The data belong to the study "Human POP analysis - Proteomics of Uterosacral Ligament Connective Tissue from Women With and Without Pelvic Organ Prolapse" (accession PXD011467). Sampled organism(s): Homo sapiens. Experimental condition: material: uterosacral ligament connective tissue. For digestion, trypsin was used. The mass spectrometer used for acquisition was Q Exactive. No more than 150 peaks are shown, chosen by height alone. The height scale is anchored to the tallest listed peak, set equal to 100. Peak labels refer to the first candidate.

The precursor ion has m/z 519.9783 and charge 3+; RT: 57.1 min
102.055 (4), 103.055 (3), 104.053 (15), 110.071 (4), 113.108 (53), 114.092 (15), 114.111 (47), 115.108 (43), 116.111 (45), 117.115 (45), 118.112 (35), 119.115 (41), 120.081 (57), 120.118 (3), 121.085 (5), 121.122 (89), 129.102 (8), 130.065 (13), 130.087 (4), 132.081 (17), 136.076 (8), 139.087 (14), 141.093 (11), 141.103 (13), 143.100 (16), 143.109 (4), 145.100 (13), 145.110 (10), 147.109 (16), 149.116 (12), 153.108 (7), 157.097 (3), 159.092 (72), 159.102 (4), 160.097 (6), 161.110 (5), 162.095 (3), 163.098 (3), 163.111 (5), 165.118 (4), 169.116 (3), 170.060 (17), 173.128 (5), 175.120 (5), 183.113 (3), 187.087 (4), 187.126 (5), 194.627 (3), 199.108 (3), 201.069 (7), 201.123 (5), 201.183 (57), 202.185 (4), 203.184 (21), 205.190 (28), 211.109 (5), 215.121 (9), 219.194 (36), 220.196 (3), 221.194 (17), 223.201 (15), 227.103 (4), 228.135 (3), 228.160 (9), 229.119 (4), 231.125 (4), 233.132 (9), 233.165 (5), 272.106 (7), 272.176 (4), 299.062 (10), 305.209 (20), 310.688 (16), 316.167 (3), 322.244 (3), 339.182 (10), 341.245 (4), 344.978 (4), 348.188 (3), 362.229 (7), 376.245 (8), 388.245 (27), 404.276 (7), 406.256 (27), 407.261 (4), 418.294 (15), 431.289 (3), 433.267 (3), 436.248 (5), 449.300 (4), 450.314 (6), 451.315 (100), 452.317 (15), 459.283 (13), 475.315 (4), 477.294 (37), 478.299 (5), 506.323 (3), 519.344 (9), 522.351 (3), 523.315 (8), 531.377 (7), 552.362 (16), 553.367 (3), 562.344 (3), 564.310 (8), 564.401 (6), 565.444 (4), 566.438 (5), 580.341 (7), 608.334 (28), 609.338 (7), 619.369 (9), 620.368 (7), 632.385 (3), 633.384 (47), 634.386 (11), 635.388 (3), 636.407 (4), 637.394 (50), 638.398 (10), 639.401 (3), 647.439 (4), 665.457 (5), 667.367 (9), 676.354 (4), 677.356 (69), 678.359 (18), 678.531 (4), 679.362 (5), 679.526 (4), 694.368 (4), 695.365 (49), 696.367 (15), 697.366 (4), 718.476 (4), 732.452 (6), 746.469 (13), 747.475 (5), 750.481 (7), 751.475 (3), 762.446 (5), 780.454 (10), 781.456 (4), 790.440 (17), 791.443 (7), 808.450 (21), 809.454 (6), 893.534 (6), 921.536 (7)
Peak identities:
451.32: y1
637.39: y2
750.48: y3
406.26: b1
477.29: b2
608.33: b3
695.37: b4
808.45: b5
921.54: b6
310.69: y2-17^2+
459.28: b2-18
677.36: b4-18
790.44: b5-18
449.30: a2
580.34: a3
667.37: a4
780.45: a5
893.53: a6
173.13: internal SL-28
183.11: internal SL-18
201.12: internal SL
104.05: M immonium
159.09: W immonium
305.21: tag ion
113.11: tag reporter
114.11: tag reporter
115.11: tag reporter
116.11: tag reporter
117.12: tag reporter
118.11: tag reporter
119.12: tag reporter
120.12: tag reporter
121.12: tag reporter
160.10: W immonium isotope
407.26: b1 isotope
452.32: y1 isotope
478.30: b2 isotope
609.34: b3 isotope
638.40: y2 isotope
639.40: y2 2nd isotope
678.36: b4-18 isotope
679.36: b4-18 2nd isotope
696.37: b4 isotope
697.37: b4 2nd isotope
781.46: a5 isotope
791.44: b5-18 isotope
809.45: b5 isotope
Assignment: (+304.21)-TAMSLLWK(+304.21), almost certain
Modifications: an iTRAQ 8-plex tag on the N-terminus and an iTRAQ 8-plex tag on K8 | Matched intensity: 55% | Bond coverage: 7 of 7 | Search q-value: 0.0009 | Organism: Homo sapiens | Neutral mass: 1556.913 Da | Order not shown by the fragments: none